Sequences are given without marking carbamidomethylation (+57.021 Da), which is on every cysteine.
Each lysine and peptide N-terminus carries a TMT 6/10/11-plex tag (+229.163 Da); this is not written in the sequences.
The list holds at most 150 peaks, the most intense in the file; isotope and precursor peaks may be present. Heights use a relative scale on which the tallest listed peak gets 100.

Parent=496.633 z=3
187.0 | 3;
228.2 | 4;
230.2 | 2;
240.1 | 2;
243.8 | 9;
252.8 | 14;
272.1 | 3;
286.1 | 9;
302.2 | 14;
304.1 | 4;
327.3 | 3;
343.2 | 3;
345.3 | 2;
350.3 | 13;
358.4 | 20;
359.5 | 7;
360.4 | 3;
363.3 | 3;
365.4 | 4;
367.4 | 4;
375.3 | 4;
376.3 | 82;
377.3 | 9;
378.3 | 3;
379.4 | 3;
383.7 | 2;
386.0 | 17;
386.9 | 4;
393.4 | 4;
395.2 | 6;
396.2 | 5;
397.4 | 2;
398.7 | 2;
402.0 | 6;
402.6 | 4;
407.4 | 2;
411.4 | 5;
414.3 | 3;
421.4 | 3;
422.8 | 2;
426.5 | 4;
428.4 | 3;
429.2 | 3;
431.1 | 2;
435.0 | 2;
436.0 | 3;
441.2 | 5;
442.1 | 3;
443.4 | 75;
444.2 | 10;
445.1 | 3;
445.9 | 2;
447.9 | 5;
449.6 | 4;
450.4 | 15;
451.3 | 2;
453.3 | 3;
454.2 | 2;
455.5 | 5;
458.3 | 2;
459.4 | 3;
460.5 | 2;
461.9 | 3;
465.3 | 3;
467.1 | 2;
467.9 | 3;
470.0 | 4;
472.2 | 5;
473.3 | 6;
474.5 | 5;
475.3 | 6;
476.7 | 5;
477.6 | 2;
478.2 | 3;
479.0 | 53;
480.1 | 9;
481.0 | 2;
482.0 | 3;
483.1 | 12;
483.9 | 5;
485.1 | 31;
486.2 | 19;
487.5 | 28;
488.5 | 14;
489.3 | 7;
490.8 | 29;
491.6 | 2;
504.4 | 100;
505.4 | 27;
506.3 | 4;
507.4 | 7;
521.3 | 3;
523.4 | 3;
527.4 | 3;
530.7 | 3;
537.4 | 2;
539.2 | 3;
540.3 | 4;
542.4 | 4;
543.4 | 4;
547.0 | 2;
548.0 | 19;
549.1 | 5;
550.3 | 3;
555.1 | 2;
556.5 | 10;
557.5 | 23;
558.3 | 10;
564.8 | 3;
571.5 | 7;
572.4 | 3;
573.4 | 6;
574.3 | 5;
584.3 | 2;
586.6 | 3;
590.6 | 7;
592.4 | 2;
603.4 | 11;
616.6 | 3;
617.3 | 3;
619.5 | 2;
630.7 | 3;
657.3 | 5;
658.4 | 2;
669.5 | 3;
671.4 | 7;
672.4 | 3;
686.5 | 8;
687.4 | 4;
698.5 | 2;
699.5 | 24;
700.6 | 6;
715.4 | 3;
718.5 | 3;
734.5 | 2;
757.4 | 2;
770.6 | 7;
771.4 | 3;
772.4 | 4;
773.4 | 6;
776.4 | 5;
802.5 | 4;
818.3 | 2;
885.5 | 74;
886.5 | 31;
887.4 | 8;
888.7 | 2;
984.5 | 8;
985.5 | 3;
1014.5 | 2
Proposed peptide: LEVQADVQK 0.99
Monoisotopic mass: 1486.8761 Da | Explained intensity: 50% | Order taken from the database: L1-V3
What each peak is: y2 at 504.4; y1 at 376.3; b6++ at 443.4; b6 at 885.5; b6 isotope at 886.5; precursor-H2O+++ at 490.8; y2 isotope at 505.4; b4 at 699.5; y1-H2O at 358.4; b8-H2O++ at 548.0; b5++ at 386.0; y6-H2O++ at 450.4; y3++ at 302.2; y2++ at 252.8; b4++ at 350.3; y3 at 603.4; y1 isotope at 377.3; b7 at 984.5; b5 at 770.6; b3 at 571.5; y1-H2O isotope at 359.5; b4 isotope at 700.6; y4 at 718.5; b7 isotope at 985.5; b3 isotope at 572.4

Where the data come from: Species of origin: Homo sapiens. The proteins were cleaved with trypsin. MS instrument: Orbitrap Fusion | fragmentation: CID. Fragments were measured at unit resolution, so match them within 0.5 m/z.